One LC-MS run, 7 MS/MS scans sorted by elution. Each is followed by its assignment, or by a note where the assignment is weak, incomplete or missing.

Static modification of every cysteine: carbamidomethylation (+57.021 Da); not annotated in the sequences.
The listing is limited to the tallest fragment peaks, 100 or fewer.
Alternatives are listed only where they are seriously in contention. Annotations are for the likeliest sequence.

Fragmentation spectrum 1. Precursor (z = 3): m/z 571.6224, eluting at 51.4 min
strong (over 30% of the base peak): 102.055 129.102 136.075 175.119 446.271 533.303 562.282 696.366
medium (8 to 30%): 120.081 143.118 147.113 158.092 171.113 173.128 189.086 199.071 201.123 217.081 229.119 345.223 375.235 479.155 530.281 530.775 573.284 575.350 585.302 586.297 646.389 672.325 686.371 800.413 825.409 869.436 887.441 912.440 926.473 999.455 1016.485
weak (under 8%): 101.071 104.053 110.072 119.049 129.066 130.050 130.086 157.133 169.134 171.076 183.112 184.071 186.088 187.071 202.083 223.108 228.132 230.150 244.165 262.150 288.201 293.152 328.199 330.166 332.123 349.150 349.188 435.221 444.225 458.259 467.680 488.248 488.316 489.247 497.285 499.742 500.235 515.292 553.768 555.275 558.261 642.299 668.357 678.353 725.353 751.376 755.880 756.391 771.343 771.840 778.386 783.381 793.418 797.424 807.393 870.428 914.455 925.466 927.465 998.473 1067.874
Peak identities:
| m/z | ion |
|---|---|
| 175.119 | y1 +R |
| 288.201 | y2 +I |
| 345.223 | y3 +G |
| 446.271 | y4 +T |
| 533.303 | y5 +S |
| 696.366 | y6 +Y |
| 825.409 | y7 +E |
| 912.440 | y8 +S |
| 230.150 | b2 +KT |
| 458.259 | b4 +VE |
| 573.284 | b5 +D |
| 686.371 | b6 +L |
| 800.413 | b7 +N |
| 887.441 | b8 +S |
| 444.225 | b8^2 |
| 1016.485 | b9 +E |
| 158.092 | y1-NH3 |
| 328.199 | y3-NH3 |
| 515.292 | y5-H2O |
| 678.353 | y6-H2O |
| 807.393 | y7-H2O |
| 555.275 | b5-H2O |
| 668.357 | b6-H2O |
| 783.381 | b7-NH3 |
| 869.436 | b8-H2O |
| 435.221 | b8-H2O^2 |
| 998.473 | b9-H2O |
| 999.455 | b9-NH3 |
| 499.742 | b9-H2O^2 |
| 500.235 | b9-NH3^2 |
| 143.118 | internal-GI-CO |
| 171.076 | internal-ST-H2O |
| 171.113 | internal-GI |
| 173.128 | internal-TV-CO |
| 183.112 | internal-TV-H2O |
| 184.071 | internal-NS-H2O |
| 189.086 | internal-ST |
| 199.071 | internal-SE-H2O |
| 201.123 | internal-TV |
| 202.083 | internal-NS |
| 217.081 | internal-SE |
| 228.132 | internal-LN |
| 229.119 | internal-VE |
| 330.166 | internal-TVE |
| 102.055 | immonium E |
| 136.075 | immonium Y |
Top candidate: KTVEDLNSEYSTGIR isolated at M+1 (almost certain, 99%)

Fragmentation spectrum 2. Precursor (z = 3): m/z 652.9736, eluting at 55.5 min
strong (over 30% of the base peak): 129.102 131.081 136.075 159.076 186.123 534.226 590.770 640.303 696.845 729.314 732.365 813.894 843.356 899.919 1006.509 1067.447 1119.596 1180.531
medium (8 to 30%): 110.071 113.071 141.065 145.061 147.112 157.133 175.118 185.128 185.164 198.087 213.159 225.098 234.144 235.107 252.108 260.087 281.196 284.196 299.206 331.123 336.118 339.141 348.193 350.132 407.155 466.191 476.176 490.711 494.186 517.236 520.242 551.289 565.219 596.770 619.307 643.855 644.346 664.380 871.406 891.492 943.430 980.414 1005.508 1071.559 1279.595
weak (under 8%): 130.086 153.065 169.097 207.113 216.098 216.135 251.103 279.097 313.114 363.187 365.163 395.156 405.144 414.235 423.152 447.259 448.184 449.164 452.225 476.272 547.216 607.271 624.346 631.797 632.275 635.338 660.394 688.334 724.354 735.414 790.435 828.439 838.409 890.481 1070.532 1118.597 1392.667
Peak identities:
| m/z | ion |
|---|---|
| 175.118 | y1 +R |
| 517.236 | y5 |
| 729.314 | y7 +PD |
| 365.163 | y7^2 |
| 843.356 | y8 +N |
| 980.414 | y9 +H |
| 490.711 | y9^2 |
| 1067.447 | y10 +S |
| 534.226 | y10^2 |
| 1180.531 | y11 +I |
| 590.770 | y11^2 |
| 1279.595 | y12 +V |
| 640.303 | y12^2 |
| 696.845 | y13^2 +I |
| 732.365 | y14^2 +A |
| 813.894 | y15^2 +Y |
| 871.406 | y16^2 +D |
| 899.919 | y17^2 +G |
| 943.430 | y18^2 +S |
| 159.076 | b2 +AS |
| 216.098 | b3 +G |
| 331.123 | b4 +D |
| 494.186 | b5 +Y |
| 565.219 | b6 +A |
| 688.334 | y13-NH3^2 |
| 141.065 | b2-H2O |
| 198.087 | b3-H2O |
| 313.114 | b4-H2O |
| 476.176 | b5-H2O |
| 547.216 | b6-H2O |
| 131.081 | a2 |
| 466.191 | a5 |
| 145.061 | internal-SG |
| 157.133 | internal-AI-CO |
| 185.128 | internal-AI |
| 185.164 | internal-IV-CO |
| 207.113 | internal-YA-CO |
| 213.159 | internal-IV |
| 225.098 | internal-SH |
| 235.107 | internal-YA |
| 251.103 | internal-DY-CO |
| 252.108 | internal-HN |
| 260.087 | internal-SGD |
| 279.097 | internal-DY |
| 284.196 | internal-AIV |
| 336.118 | internal-GDY |
| 339.141 | internal-SHN |
| 348.193 | internal-YAI |
| 350.132 | internal-DYA |
| 407.155 | internal-GDYA |
| 423.152 | internal-SGDY |
| 447.259 | internal-YAIV |
| 452.225 | internal-ISHN |
| 110.071 | immonium H |
| 136.075 | immonium Y |
Top candidate: ASGDYAIVISHNPDN[Ammonia-loss]GTSR (more likely than not, 70%)

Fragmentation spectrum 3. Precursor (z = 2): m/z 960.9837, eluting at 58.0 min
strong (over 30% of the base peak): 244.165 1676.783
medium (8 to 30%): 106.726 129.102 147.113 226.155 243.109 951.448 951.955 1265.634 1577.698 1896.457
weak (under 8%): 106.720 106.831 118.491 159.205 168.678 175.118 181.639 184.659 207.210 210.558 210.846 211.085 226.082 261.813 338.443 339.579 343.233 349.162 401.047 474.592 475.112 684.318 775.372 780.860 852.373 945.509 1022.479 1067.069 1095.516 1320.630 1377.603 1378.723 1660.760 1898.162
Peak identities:
| m/z | ion |
|---|---|
| 147.113 | y1 +K |
| 244.165 | y2 +P |
| 343.233 | y3 +V |
| 1265.634 | y12 |
| 1378.723 | y13 +L |
| 243.109 | b2 +NQ |
| 1377.603 | b13 |
| 1676.783 | b16 +SLV |
| 129.102 | y1-H2O |
| 226.155 | y2-H2O |
| 226.082 | b2-NH3 |
| 780.860 | b15-NH3^2 |
| 951.955 | parent-NH3^2 |
Top candidate: NQNGQLGLGHNEDSLVPK isolated at M+1 (highly likely, 90%)

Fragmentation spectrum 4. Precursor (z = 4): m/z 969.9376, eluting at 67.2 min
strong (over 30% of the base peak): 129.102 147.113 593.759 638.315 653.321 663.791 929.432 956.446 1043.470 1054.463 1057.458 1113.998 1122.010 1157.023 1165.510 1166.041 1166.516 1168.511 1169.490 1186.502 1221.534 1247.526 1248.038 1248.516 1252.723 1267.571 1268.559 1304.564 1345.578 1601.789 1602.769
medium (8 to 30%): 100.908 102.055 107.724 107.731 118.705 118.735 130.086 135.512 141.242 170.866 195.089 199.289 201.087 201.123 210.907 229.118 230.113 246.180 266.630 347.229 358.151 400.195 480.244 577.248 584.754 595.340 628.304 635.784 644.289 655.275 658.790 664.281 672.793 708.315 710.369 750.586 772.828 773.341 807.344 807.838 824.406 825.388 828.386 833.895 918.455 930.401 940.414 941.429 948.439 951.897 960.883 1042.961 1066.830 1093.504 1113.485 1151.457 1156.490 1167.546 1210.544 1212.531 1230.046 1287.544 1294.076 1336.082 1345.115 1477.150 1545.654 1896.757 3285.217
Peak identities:
| m/z | ion |
|---|---|
| 147.113 | y1 +K |
| 246.180 | y2 +V |
| 347.229 | y3 +T |
| 595.340 | y5 +TF |
| 710.369 | y6 +D |
| 825.388 | y7 +D |
| 940.414 | y8 +D |
| 1054.463 | y9 +N |
| 1168.511 | y10 +N |
| 584.754 | y10^2 |
| 1267.571 | y11 +V |
| 1042.961 | y19^2 |
| 1093.504 | y20^2 +T |
| 1122.010 | y21^2 +G |
| 1165.510 | y22^2 +S |
| 1230.046 | y23^2 +E |
| 1294.076 | y25^2 +GA |
| 229.118 | b2 +VE |
| 628.304 | b5 +NER |
| 1057.458 | b8 +WDQ |
| 1186.502 | b9 +E |
| 593.759 | b9^2 |
| 1287.544 | b10 +T |
| 644.289 | b10^2 |
| 672.793 | b11^2 +G |
| 708.315 | b12^2 +A |
| 772.828 | b13^2 +E |
| 1247.526 | b23^2 |
| 129.102 | y1-H2O |
| 130.086 | y1-NH3 |
| 1151.457 | y10-NH3 |
| 1113.485 | y21-NH3^2 |
| 1157.023 | y22-NH3^2 |
| 1221.534 | y23-NH3^2 |
| 1336.082 | y26-NH3^2 |
| 1169.490 | b9-NH3 |
| 663.791 | b11-H2O^2 |
| 664.281 | b11-NH3^2 |
| 807.344 | b14-H2O^2 |
| 807.838 | b14-NH3^2 |
| 1345.115 | b25-NH3^2 |
| 201.123 | a2 |
| 201.087 | internal-AE |
| 230.113 | internal-TGA |
| 400.195 | internal-NER |
| 102.055 | immonium E |
| 1043.470 | y19^2 13C |
| 1248.038 | b23^2 13C |
Top candidate: VENERWDQETGAESGTSSSGKEEIVNNDDDTFTVK isolated at M+3 (almost certain, 99%)

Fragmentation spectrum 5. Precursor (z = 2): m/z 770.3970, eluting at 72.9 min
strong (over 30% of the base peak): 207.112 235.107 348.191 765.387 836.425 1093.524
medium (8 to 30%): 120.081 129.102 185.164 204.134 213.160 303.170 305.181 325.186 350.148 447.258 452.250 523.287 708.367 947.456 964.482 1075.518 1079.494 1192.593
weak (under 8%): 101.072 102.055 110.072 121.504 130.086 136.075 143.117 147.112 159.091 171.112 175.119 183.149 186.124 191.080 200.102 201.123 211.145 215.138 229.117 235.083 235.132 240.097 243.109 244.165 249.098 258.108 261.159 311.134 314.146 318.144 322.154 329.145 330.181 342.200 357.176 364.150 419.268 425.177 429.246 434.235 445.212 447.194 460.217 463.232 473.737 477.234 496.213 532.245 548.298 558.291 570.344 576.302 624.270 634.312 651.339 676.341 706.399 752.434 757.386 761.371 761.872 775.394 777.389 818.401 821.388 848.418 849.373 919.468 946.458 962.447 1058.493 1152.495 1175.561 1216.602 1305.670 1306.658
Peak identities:
| m/z | ion |
|---|---|
| 147.112 | y1 +K |
| 204.134 | y2 +G |
| 305.181 | y3 +T |
| 452.250 | y4 +F |
| 523.287 | y5 +A |
| 651.339 | y6 +Q |
| 708.367 | y7 +G |
| 765.387 | y8 +G |
| 836.425 | y9 +A |
| 964.482 | y10 +Q |
| 1093.524 | y11 +E |
| 1192.593 | y12 +V |
| 1305.670 | y13 +L |
| 235.107 | b2 +SF |
| 348.191 | b3 +L |
| 447.258 | b4 +V |
| 576.302 | b5 +E |
| 775.394 | b7 +QA |
| 129.102 | y1-H2O |
| 130.086 | y1-NH3 |
| 186.124 | y2-H2O |
| 434.235 | y4-H2O |
| 634.312 | y6-NH3 |
| 947.456 | y10-NH3 |
| 473.737 | y10-H2O^2 |
| 1075.518 | y11-H2O |
| 1175.561 | y12-NH3 |
| 330.181 | b3-H2O |
| 429.246 | b4-H2O |
| 558.291 | b5-H2O |
| 757.386 | b7-H2O |
| 207.112 | a2 |
| 761.872 | parent-NH3^2 |
| 185.164 | internal-LV-CO |
| 200.102 | internal-QA |
| 201.123 | internal-VE-CO |
| 213.160 | internal-LV |
| 229.117 | internal-VE |
| 240.097 | internal-EQ-H2O |
| 243.109 | internal-GGQ |
| 258.108 | internal-EQ |
| 261.159 | internal-FL |
| 311.134 | internal-EQA-H2O |
| 314.146 | internal-QAGG |
| 329.145 | internal-EQA |
| 342.200 | internal-LVE |
| 357.176 | internal-VEQ |
| 101.072 | immonium Q |
| 102.055 | immonium E |
| 120.081 | immonium F |
Top candidate: SFLVEQAGGQAFTGK (almost certain, 99%)

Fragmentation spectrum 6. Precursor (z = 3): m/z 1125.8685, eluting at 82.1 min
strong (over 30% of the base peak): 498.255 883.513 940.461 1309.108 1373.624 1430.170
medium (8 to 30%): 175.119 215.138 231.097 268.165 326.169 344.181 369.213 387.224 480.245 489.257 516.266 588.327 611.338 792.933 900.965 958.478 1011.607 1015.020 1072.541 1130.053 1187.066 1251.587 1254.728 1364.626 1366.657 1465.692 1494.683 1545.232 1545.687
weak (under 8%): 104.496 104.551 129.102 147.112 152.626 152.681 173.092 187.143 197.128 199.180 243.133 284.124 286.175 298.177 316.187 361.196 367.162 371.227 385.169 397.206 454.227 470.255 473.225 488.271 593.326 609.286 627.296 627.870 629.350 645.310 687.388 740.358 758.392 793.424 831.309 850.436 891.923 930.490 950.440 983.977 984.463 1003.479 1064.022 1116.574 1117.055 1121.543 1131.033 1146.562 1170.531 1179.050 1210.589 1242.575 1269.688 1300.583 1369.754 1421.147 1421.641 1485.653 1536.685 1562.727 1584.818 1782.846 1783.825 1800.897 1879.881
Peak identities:
| m/z | ion |
|---|---|
| 175.119 | y1 +R |
| 361.196 | y2 +W |
| 489.257 | y3 +Q |
| 588.327 | y4 +V |
| 687.388 | y5 +V |
| 883.513 | y7 +PV |
| 1011.607 | y8 +K |
| 1254.728 | y11 +GSV |
| 627.870 | y11^2 |
| 1369.754 | y12 +D |
| 792.933 | y14^2 +NT |
| 850.436 | y15^2 +D |
| 900.965 | y16^2 +T |
| 958.478 | y17^2 +D |
| 1015.020 | y18^2 +L |
| 1072.541 | y19^2 +D |
| 1130.053 | y20^2 +D |
| 1187.066 | y21^2 +N |
| 1251.587 | y22^2 +E |
| 1309.108 | y23^2 +D |
| 1373.624 | y24^2 +E |
| 1430.170 | y25^2 +I |
| 1494.683 | y26^2 +E |
| 1545.232 | y27^2 +T |
| 173.092 | b2 +AT |
| 286.175 | b3 +I |
| 387.224 | b4 +T |
| 516.266 | b5 +E |
| 629.350 | b6 +I |
| 758.392 | b7 +E |
| 1064.022 | y19-NH3^2 |
| 1121.543 | y20-NH3^2 |
| 1242.575 | y22-H2O^2 |
| 1300.583 | y23-NH3^2 |
| 1364.626 | y24-H2O^2 |
| 1421.147 | y25-H2O^2 |
| 1421.641 | y25-NH3^2 |
| 1536.685 | y27-NH3^2 |
| 268.165 | b3-H2O |
| 369.213 | b4-H2O |
| 498.255 | b5-H2O |
| 611.338 | b6-H2O |
| 984.463 | b9-H2O |
| 488.271 | a5 |
| 187.143 | internal-TI-CO |
| 197.128 | internal-PV |
| 215.138 | internal-TI |
| 231.097 | internal-TE |
| 243.133 | internal-EI |
| 298.177 | internal-TIT-H2O |
| 316.187 | internal-TIT |
| 326.169 | internal-ITE-H2O |
| 344.181 | internal-ITE |
| 473.225 | internal-TEIE |
Top candidate: ATITEIEDENDDLDTDNTDGSVKPVVVQWR isolated at M+1 (almost certain, 99%)

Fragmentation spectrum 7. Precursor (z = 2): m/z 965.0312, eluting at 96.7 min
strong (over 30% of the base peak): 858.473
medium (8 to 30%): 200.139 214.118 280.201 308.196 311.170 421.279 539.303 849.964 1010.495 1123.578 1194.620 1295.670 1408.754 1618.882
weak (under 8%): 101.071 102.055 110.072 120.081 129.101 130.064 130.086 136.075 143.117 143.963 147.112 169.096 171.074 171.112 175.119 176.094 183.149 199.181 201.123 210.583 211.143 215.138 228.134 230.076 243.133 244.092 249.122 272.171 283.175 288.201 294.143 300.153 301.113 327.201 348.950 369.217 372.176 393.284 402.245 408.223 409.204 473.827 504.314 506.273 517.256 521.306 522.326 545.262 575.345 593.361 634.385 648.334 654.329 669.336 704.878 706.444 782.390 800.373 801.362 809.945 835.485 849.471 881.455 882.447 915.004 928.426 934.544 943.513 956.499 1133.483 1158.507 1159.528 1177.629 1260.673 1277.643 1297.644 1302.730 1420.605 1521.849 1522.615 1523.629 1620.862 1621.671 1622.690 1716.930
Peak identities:
| m/z | ion |
|---|---|
| 175.119 | y1 +R |
| 288.201 | y2 +I |
| 402.245 | y3 +N |
| 539.303 | y4 +H |
| 654.329 | y5 +D |
| 782.390 | y6 +Q |
| 881.455 | y7 +V |
| 1010.495 | y8 +E |
| 1123.578 | y9 +L |
| 1194.620 | y10 +A |
| 1295.670 | y11 +T |
| 648.334 | y11^2 |
| 1408.754 | y12 +L |
| 704.878 | y12^2 |
| 1521.849 | y13 +I |
| 1618.882 | y14 +P |
| 809.945 | y14^2 |
| 858.473 | y15^2 +P |
| 915.004 | y16^2 +L |
| 214.118 | b2 +[Carbamyl]-GL |
| 311.170 | b3 +P |
| 408.223 | b4 +P |
| 521.306 | b5 +I |
| 634.385 | b6 +L |
| 1277.643 | y11-H2O |
| 849.471 | y15-H2O^2 |
| 849.964 | y15-NH3^2 |
| 283.175 | a3 |
| 183.149 | internal-LP-CO |
| 200.139 | internal-VQ-CO |
| 211.143 | internal-LP |
| 215.138 | internal-LT |
| 228.134 | internal-VQ |
| 243.133 | internal-LE |
| 244.092 | internal-QD |
| 308.196 | internal-LPP |
| 421.279 | internal-LPPI |
| 522.326 | internal-PPILT |
| 593.361 | internal-PPILTA |
| 101.071 | immonium Q |
| 102.055 | immonium E |
| 110.072 | immonium H |
Top candidate: [Carbamyl]-GLPPILTALEVQDHNIR (highly likely, 90%)

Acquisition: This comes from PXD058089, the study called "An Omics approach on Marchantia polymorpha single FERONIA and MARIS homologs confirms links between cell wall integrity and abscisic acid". Sample source (organism): Marchantia polymorpha. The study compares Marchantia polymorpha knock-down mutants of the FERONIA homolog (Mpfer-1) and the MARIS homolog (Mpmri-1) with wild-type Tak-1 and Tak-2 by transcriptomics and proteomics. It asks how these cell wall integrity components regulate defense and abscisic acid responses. Conditions of this sample: run type: fraction series; material: thallus with rhizoids; pooled conditions: Tak-1, Tak-2, Mpfer-1, Mpmri-1; extract: strong cation exchange fractionation; fraction: SCX fraction 7. enzyme=trypsin. For these measurements the instrument was Q Exactive Plus and fragmentation was done by HCD.